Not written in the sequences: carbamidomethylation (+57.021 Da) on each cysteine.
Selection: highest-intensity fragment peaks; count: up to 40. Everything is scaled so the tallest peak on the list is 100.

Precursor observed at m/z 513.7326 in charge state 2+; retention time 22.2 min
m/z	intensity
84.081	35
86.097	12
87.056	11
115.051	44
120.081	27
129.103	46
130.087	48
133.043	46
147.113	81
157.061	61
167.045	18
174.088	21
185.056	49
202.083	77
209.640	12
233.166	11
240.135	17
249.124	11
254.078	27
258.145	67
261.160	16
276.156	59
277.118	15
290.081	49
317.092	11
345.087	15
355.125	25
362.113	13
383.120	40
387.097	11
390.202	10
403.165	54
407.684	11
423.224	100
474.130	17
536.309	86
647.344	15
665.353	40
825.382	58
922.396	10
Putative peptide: SNCELFEK
Conf.: 99%
Also possible: none
Monoisotopic mass: 1025.4488 Da
Precursor mass error: +1.8 ppm
Explained intensity: 80%
Order not shown by the fragments: S1-N2
What each peak is:
- Imm-K-NH3, 84.08
- Imm-L/I, 86.10
- Imm-N, 87.06
- Imm-F, 120.08
- y1-H2O+, 129.10
- y1-NH3+, 130.09
- Imm-C(cam), 133.04
- y1+, 147.11
- a2+, 174.09
- b2-NH3+, 185.06
- b2+, 202.08
- int(LF-CO), 233.17
- int(FE-CO), 249.12
- y2-H2O+, 258.15
- int(LF), 261.16
- y2+, 276.16
- int(FE), 277.12
- int(CE), 290.08
- b3-NH3+, 345.09
- b3+, 362.11
- int(ELF), 390.20
- int(CEL), 403.17
- y3+, 423.22
- b4-NH3+, 474.13
- y4+, 536.31
- y5-H2O+, 647.34
- y5+, 665.35
- y6+, 825.38
- y7-NH3+, 922.40

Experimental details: The sample originates from Ursus arctos arctos. Experimental condition: material: blood plasma (EDTA); extract: 50K MWCO filter permeate. Proteolytic enzyme: trypsin. Acquisition: HCD on Q Exactive HF.